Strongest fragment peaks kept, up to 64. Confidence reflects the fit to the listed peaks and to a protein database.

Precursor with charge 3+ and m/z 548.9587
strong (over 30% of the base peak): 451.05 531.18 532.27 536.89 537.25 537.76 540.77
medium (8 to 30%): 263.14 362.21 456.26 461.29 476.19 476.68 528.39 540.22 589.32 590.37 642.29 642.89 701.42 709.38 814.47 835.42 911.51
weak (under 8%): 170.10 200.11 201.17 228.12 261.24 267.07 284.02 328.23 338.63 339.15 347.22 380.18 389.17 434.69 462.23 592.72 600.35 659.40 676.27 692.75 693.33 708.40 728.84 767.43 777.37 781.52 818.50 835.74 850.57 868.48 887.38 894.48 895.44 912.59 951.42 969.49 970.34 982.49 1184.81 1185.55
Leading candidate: YPFVLFTTSQVTNK
Reliability: good
Competing matches: none close
Modified residues: none
Chemical formula: C78H117N17O22
Precursor error: -1.0 ppm
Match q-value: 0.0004
Protein: Putative ATP-dependent RNA helicase YLR419W (YLR419W, Q06698)
Residues: 1324-1337
Species: Saccharomyces cerevisiae
Peak annotations: y3 (362.21), y7++ (389.17), b7++ (434.69), y4 (461.29), b8-H2O++ (476.19), y5 (589.32), b10++ (592.72), b11++ (642.29), y6-NH3 (659.40), y6 (676.27), b6 (767.43), y7 (777.37), b7 (868.48), b8-H2O (951.42), b8 (969.49)

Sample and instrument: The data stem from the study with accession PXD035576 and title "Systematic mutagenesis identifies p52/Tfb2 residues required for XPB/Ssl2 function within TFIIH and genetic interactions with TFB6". The sample was taken from Saccharomyces cerevisiae. Rad3-protein A IgG-Dynabead pull-down from whole-cell extract, TEV elution, S-Trap trypsin digestion; Easy nLC1000 C18 nano-LC, 60 min gradient; Orbitrap Eclipse DDA with ion-trap CID MS2; MaxQuant label-free iBAQ. Experimental condition: material: Rad3-protein A immunoprecipitate (TFIIH) from whole-cell extract; medium: CSM minus leucine; extract: IgG pull-down, TEV elution, trypsin digest. The peptides result from digestion with trypsin. Acquisition was done on Orbitrap Eclipse. Fragments were measured at unit resolution, so match them within 0.5 m/z.